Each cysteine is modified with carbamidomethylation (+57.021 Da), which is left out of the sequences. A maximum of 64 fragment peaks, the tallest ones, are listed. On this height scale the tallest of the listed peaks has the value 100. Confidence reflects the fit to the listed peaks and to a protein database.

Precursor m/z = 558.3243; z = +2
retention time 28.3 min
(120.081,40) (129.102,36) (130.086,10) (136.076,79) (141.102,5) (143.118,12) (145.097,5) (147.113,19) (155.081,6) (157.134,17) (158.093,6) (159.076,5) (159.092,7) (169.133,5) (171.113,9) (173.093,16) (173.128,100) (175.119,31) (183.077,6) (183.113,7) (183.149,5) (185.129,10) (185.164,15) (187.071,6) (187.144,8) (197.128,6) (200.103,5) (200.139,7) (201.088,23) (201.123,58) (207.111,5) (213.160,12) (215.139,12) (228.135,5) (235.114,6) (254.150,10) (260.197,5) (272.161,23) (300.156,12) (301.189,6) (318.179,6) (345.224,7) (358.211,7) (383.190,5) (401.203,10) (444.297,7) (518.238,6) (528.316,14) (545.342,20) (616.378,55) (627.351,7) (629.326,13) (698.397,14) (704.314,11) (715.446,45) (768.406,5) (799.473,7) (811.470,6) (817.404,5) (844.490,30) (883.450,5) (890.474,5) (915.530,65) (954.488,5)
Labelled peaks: y1 (175.12); y3 (345.22); y4 (444.30); y5 (545.34); y6 (616.38); y7 (715.45); y8 (844.49); y9 (915.53); b2 (201.12); b3 (272.16); b4 (401.20); y1-NH3 (158.09); y5-NH3 (528.32); b2-H2O (183.11); b3-H2O (254.15); b4-H2O (383.19); a2 (173.13); internal VA-CO (143.12); internal AT-CO (145.10); internal AT-H2O (155.08); internal LA-CO (157.13); internal VA (171.11); internal AT (173.09); internal AE-H2O (183.08); internal LA (185.13); internal AE (201.09); internal AEV (300.16)
Sequence: SLAEVATVVAR - near certain
PTMs: none
Theoretical neutral mass: 1114.6346 Da
Precursor mass error: -0.5 ppm
Cleavages seen: 8 of 10
Residues the ladder does not order: S1-L2, V9-A10

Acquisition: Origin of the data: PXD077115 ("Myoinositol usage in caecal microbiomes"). Organism of origin: Gallus gallus. The sample: material: enrichment culture cell pellet from caecal digesta; treatment: 13C-labelled myo-inositol, 1 mM; dose: 1 mM; time: 8 hour incubation; medium: anaerobic minimal medium, 39 °C. Enzymatic digestion was performed using trypsin. Mass spectrometer: Q Exactive HF. Fragmentation method: HCD.